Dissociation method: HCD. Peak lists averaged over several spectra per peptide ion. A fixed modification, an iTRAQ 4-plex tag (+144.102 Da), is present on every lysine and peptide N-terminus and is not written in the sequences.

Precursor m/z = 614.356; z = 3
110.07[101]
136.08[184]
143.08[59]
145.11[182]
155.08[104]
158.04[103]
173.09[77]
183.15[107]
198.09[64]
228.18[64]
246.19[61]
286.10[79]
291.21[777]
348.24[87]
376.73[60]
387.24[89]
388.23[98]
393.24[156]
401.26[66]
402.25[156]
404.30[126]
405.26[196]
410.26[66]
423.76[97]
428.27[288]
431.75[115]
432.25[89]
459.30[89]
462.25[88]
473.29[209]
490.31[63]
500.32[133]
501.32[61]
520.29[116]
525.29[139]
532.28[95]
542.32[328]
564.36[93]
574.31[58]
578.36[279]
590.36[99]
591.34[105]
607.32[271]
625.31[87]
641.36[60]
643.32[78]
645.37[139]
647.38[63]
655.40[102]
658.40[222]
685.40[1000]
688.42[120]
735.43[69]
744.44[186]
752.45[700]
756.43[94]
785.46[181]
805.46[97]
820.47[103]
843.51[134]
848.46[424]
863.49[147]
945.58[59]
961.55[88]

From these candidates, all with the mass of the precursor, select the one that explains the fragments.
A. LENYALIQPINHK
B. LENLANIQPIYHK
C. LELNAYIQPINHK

The answer is LELNAYIQPINHK, option C.

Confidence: 99%
Fragment matches:
| m/z | ion |
|---|---|
| 291.21 | y1+ |
| 428.27 | y2+ |
| 542.32 | y3+ |
| 655.40 | y4+ |
| 752.45 | y5+ |
| 376.73 | y5++ |
| 387.24 | b2+ |
| 500.32 | b3+ |
| 685.40 | b5+ |
| 848.46 | b6+ |
| 961.55 | b7+ |
| 410.26 | y2-H2O+ |
| 525.29 | y3-NH3+ |
| 735.43 | y5-NH3+ |
| 863.49 | y6-NH3+ |
| 432.25 | y6-NH3++ |
| 820.47 | a6+ |
| 462.25 | internal-PINH |
| 110.07 | immonium H |
| 136.08 | immonium Y |
| 145.11 | cleaved tag |
| 501.32 | b3+ iso1 |